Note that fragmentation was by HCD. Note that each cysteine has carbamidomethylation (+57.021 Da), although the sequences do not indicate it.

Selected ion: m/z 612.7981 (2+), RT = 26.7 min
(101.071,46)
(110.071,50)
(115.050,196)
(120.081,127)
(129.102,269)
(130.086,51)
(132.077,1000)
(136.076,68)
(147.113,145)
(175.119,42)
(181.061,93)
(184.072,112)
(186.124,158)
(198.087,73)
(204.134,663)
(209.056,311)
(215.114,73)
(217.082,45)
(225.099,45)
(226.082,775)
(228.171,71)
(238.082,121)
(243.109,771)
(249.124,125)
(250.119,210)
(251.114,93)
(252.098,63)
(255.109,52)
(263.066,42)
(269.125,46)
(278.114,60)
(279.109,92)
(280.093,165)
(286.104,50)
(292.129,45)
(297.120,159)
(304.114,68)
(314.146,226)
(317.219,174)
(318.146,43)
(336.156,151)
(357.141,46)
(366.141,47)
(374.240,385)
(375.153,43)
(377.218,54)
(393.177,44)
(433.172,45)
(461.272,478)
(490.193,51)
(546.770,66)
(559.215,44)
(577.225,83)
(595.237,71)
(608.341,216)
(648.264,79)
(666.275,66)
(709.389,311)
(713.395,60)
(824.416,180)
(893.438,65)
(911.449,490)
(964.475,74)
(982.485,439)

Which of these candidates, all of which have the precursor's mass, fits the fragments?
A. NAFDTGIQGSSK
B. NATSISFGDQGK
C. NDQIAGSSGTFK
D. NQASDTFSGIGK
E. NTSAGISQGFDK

D, NQASDTFSGIGK. Count the b and y ions that match: 1 for A, 2 for B, 1 for C, 12 for D and 1 for E.

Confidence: very high
Labelled peaks: b2-NH3 226.082, b2 243.109, y2 204.134, y9 911.449, y5 461.272, y10 982.485, y4 374.240, y7 709.389, y1-H2O 129.102, b3 314.146, y6 608.341, y8 824.416, y3 317.219, b3-NH3 297.120, y2-H2O 186.124, int. TFS 336.156, y1 147.113, imm(F) 120.081, int. TF 249.124, y10-H2O 964.475, a2 215.114, int. SDT 304.114, y11-H2O++ 546.770, y9-H2O 893.438, y1-NH3 130.086, int. SDT-H2O 286.104, imm(Q) 101.071, b2-H2O 225.099, int. DT 217.082, int. FSG 292.129, int. TFSG 393.177, int. ASDT 375.153, int. TFS-H2O 318.146